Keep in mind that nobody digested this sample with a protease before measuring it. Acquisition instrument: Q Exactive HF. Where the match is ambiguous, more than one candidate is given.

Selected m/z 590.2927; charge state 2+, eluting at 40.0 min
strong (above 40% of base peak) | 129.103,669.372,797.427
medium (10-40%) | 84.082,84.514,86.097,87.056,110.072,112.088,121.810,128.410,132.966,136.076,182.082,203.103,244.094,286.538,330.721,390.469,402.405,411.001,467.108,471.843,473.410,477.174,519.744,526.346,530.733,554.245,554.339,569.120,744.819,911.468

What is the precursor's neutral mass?
By the relation M = (m/z − 1.00728) × 2, M is 1178.571 Da.

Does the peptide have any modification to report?
No, nothing to report.

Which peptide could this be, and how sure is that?
GRIQVDQNSY
Assignment confidence: 0.99

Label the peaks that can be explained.
86.097 immonium L/I, 87.056 immonium N, 112.088 immonium R-NH3, 136.076 immonium Y, 182.082 y1, 526.346 a5, 554.339 b5, 669.372 b6, 797.427 b7, 911.468 b8

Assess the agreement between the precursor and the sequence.
Referenced to the computed m/z of 590.2913, the error is +2.4 ppm.

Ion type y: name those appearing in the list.
y1.

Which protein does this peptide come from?
Scinderin (SCIN, Q9Y6U3), residues 407 to 416.

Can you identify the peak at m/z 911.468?
The ion observed at m/z 911.468 is b8. It represents the first 8 residues (GRIQVDQN), charge 1+.